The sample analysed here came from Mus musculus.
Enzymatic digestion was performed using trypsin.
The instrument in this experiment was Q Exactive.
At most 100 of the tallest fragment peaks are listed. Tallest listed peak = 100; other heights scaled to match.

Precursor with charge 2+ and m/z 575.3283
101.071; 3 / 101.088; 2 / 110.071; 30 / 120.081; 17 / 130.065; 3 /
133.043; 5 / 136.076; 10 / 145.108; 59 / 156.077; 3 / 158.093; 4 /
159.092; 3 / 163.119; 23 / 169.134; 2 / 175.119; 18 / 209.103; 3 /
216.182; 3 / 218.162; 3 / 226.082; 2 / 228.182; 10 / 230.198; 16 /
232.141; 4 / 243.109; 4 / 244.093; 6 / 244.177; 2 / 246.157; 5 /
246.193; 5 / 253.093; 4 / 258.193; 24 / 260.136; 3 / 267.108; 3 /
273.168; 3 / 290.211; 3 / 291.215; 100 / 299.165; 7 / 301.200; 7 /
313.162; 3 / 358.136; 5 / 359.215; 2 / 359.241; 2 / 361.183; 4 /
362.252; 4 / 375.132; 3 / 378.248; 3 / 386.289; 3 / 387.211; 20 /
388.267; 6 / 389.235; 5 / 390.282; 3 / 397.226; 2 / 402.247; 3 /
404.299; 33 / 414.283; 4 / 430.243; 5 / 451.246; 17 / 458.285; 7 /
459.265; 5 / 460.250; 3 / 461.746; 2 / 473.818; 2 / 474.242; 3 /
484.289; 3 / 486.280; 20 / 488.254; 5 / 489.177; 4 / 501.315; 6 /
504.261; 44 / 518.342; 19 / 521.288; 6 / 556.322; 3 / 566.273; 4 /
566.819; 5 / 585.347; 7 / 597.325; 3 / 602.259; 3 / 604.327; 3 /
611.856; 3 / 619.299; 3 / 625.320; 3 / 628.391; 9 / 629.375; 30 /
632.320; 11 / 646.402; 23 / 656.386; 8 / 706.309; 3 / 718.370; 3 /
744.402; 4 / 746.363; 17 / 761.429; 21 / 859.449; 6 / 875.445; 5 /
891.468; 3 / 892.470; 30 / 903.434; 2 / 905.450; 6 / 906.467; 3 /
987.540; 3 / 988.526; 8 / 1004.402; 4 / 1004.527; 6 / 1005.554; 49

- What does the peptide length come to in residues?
  7 residues long.

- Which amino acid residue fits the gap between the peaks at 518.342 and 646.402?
  The step is 128.060; glutamine (Q) has residue mass 128.059 and matches it.

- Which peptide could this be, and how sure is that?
  (+144.10)-LMDQNLK(+144.10), firm, 99%

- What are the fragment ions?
  101.071 immonium Q, 145.108 whole tag, 230.198 a1, 243.109 int QN, 244.093 int DQ, 258.193 b1, 291.215 y1, 358.136 int DQN, 375.132 int MDQ, 386.289 y2-18, 389.235 b2, 404.299 y2, 489.177 int MDQN, 501.315 y3-17, 504.261 b3, 518.342 y3, 566.819 prec-17(2+), 604.327 a4, 628.391 y4-18, 629.375 y4-17, 632.320 b4, 646.402 y4, 718.370 a5, 744.402 y5-17, 746.363 b5, 761.429 y5, 859.449 b6, 875.445 y6-17, 892.470 y6

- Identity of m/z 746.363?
  The peak at m/z 746.363 belongs to b5, i.e. the first 5 residues (LMDQN), charge 1+.